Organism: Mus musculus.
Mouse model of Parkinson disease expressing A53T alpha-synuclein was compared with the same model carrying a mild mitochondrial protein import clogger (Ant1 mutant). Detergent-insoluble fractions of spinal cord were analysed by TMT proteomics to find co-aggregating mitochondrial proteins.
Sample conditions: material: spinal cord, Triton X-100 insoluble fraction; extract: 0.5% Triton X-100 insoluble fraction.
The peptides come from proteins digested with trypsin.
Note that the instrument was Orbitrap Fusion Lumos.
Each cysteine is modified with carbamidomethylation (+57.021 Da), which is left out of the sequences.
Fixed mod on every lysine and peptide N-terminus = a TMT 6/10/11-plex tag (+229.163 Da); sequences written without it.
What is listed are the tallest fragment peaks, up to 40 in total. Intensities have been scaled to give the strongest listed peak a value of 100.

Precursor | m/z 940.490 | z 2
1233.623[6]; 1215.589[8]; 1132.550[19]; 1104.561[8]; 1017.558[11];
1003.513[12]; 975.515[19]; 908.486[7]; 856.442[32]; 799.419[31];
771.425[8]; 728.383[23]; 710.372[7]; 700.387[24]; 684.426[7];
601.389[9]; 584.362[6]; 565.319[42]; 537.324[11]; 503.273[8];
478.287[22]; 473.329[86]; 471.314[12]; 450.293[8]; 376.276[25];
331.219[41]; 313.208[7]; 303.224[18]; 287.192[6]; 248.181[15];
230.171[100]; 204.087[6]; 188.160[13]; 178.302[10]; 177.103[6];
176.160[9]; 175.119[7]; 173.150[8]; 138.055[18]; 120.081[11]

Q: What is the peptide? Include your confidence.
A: TFSYAGFEM[Oxidation]QPK (99%)

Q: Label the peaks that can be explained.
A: 230.17 is cleaved tag, 473.33 is y2, 565.32 is b3, 331.22 is b1, 856.44 is b6, 799.42 is b5, 376.28 is y1, 700.39 is a4, 728.38 is b4, 478.29 is b2, 1132.55 is b8, 975.52 is a7, 303.22 is a1, 1003.51 is b7, 120.08 is imm F, 1017.56 is y7-CH4SO, 537.32 is a3, 601.39 is y3, 1104.56 is a8, 771.43 is a5, 450.29 is a2, 1215.59 is b9-CH4SO, 684.43 is y4-CH4SO, 710.37 is b4-H2O, 908.49 is parent-CH4SO^2+, 584.36 is y3-NH3

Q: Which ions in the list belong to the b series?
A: b1, b2, b3, b4, b5, b6, b7 and b8.

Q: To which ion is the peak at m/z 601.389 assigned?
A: The identity of the m/z 601.389 peak is y3: the last 3 residues (QPK), charge 1+.